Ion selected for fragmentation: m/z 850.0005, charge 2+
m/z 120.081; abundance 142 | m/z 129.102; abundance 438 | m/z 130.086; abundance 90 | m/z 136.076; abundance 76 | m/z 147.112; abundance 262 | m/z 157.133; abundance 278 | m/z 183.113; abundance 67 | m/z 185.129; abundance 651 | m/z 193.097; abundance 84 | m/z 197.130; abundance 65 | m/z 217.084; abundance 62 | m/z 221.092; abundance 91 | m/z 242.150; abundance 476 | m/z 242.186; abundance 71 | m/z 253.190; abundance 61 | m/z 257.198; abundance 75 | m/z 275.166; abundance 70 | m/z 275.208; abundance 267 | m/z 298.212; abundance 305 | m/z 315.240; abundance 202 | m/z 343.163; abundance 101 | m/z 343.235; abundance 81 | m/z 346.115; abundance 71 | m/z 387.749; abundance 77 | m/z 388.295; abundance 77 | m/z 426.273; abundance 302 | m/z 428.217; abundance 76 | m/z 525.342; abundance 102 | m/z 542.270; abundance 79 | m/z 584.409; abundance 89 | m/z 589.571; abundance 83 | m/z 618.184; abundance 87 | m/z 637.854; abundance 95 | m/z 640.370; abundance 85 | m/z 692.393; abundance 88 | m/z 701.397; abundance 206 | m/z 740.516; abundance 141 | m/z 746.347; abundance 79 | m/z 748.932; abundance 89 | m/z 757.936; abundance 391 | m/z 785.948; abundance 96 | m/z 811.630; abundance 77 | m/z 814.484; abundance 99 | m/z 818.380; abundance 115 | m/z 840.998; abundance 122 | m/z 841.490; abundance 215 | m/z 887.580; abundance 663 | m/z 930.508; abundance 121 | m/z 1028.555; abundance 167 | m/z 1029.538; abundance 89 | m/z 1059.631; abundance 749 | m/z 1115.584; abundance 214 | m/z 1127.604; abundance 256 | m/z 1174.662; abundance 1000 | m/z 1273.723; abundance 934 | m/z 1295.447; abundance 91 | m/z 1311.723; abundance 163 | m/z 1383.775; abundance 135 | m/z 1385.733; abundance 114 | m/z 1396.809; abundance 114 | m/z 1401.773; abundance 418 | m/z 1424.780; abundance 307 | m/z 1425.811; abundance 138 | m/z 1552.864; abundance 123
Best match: ALLQVDGDFRPVLKK (high, 99%)
Elemental formula: C78H131N21O21
Share of listed intensity explained: 78%
Species: Anaerostipes caccae
Precursor neutral mass: 1697.986 Da
Order not shown by the fragments: G7-D8, P11-V12
Ion assignments: 120.081 F immonium; 129.102 y1-H2O; 130.086 y1-NH3; 147.112 y1; 157.133 a2; 185.129 b2; 197.130 int(PV); 242.150 int(LQ); 242.186 int(LK); 257.198 y2-H2O; 275.208 y2; 298.212 b3; 343.163 int(QVD); 388.295 y3; 426.273 b4; 525.342 b5; 584.409 y5; 640.370 b6; 692.393 y12-H2O^2+; 701.397 y12^2+; 740.516 y6; 748.932 y13-H2O^2+; 757.936 y13^2+; 814.484 y14^2+; 840.998 precursor-H2O^2+; 841.490 precursor-NH3^2+; 887.580 y7; 1059.631 y9; 1115.584 b10; 1174.662 y10; 1273.723 y11; 1311.723 b12; 1383.775 y12-H2O; 1401.773 y12; 1424.780 b13; 1552.864 b14

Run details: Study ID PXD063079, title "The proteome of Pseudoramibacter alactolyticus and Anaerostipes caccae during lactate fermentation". The study's record names Anaerostipes caccae and Pseudoramibacter alactolyticus. Recorded for this sample: material: cells; time: mid-exponential phase. Proteolytic enzyme: trypsin. The mass spectrometer used was Q Exactive, with HCD as the fragmentation method.